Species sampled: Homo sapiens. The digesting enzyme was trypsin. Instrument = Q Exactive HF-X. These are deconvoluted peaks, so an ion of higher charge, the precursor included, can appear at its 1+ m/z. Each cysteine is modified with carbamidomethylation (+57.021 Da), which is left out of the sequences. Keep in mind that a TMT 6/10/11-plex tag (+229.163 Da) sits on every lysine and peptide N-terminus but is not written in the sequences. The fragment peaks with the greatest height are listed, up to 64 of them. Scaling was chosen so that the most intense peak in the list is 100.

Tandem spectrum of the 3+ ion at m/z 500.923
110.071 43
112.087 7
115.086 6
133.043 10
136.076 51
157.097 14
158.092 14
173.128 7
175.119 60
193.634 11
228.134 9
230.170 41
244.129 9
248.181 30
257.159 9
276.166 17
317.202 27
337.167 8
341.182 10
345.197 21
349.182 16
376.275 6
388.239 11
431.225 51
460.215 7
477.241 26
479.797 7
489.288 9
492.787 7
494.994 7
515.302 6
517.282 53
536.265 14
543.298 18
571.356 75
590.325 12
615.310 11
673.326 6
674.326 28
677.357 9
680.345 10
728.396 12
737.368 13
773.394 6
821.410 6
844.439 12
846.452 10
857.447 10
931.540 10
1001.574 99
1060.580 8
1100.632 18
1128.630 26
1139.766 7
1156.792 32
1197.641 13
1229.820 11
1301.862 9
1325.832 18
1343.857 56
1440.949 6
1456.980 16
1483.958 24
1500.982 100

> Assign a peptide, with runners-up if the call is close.
SAEYGSSLQSSR (confidence 0.99)

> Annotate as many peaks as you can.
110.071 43 n/a
112.087 7 immonium R-17
115.086 6 n/a
133.043 10 n/a
136.076 51 immonium Y
157.097 14 n/a
158.092 14 y1-17
173.128 7 n/a
175.119 60 y1
193.634 11 n/a
228.134 9 n/a
230.170 41 tag ion
244.129 9 n/a
248.181 30 n/a
257.159 9 n/a
276.166 17 n/a
317.202 27 b1
337.167 8 n/a
341.182 10 n/a
345.197 21 n/a
349.182 16 y3
376.275 6 n/a
388.239 11 b2
431.225 51 n/a
460.215 7 y4-17
477.241 26 y4
479.797 7 n/a
489.288 9 a3
492.787 7 n/a
494.994 7 n/a
515.302 6 n/a
517.282 53 b3
536.265 14 n/a
543.298 18 n/a
571.356 75 n/a
590.325 12 y5
615.310 11 n/a
673.326 6 n/a
674.326 28 n/a
677.357 9 y6
680.345 10 b4
728.396 12 n/a
737.368 13 b5
773.394 6 n/a
821.410 6 y8
844.439 12 n/a
846.452 10 n/a
857.447 10 n/a
931.540 10 n/a
1001.574 99 n/a
1060.580 8 n/a
1100.632 18 n/a
1128.630 26 n/a
1139.766 7 n/a
1156.792 32 n/a
1197.641 13 n/a
1229.820 11 n/a
1301.862 9 n/a
1325.832 18 n/a
1343.857 56 n/a
1440.949 6 n/a
1456.980 16 n/a
1483.958 24 n/a
1500.982 100 n/a

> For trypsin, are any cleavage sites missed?
There are none.

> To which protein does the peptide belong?
Keratin, type II cytoskeletal 80 (KRT80, Q6KB66), residues 285 to 296.

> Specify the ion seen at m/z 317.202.
Ion b1 is the peak at m/z 317.202: the first residue (S), charge 1+.